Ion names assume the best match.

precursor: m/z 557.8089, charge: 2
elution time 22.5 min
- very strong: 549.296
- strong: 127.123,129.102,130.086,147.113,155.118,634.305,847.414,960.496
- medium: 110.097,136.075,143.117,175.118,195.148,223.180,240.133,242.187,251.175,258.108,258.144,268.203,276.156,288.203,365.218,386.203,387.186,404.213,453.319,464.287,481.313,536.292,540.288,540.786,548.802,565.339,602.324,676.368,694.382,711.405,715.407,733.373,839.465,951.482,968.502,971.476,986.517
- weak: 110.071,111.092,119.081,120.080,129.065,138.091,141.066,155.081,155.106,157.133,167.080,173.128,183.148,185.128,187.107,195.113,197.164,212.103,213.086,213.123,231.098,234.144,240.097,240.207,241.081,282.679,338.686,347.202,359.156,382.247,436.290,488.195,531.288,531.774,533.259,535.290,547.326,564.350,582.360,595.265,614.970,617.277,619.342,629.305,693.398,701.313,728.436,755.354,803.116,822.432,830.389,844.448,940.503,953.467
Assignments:
147.113	y1
276.156	y2
404.213	y3
533.259	y4
634.305	y5
733.373	y6
847.414	y7
960.496	y8
155.118	b1
268.203	b2
382.247	b3
481.313	b4
582.360	b5
711.405	b6
839.465	b7
968.502	b8
129.102	y1-H2O
130.086	y1-NH3
258.144	y2-H2O
386.203	y3-H2O
387.186	y3-NH3
617.277	y5-NH3
830.389	y7-NH3
251.175	b2-NH3
365.218	b3-NH3
464.287	b4-NH3
564.350	b5-H2O
565.339	b5-NH3
282.679	b5-H2O++
693.398	b6-H2O
694.382	b6-NH3
347.202	b6-H2O++
822.432	b7-NH3
951.482	b8-NH3
127.123	a1
240.207	a2
453.319	a4
548.802	p-H2O++
549.296	p-NH3++
213.086	TE-H2O internal
231.098	TE internal
240.097	EQ-H2O internal
258.108	EQ internal
359.156	TEQ internal
488.195	TEQE internal
Proposed peptide: [+26.0157]-KLNVTEQEK, 0.90
Modified residues: an acetaldehyde adduct on the N-terminus | Precursor mass error: +0.2 ppm | Intensity explained: 76% | From protein: Alpha-enolase (ENO1, P06733) | Protein's organism: Homo sapiens | Measured neutral mass: 1113.603 Da

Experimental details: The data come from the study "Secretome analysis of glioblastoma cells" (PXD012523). Taxon: Homo sapiens. The sample: strain: LN308 glioblastoma cell line; material: conditioned medium (secretome); medium: serum-free DMEM; extract: ethanol-precipitated proteins, tryptic digest. Proteolytic enzyme: trypsin. Fragmentation was carried out by HCD, with Q Exactive as the instrument.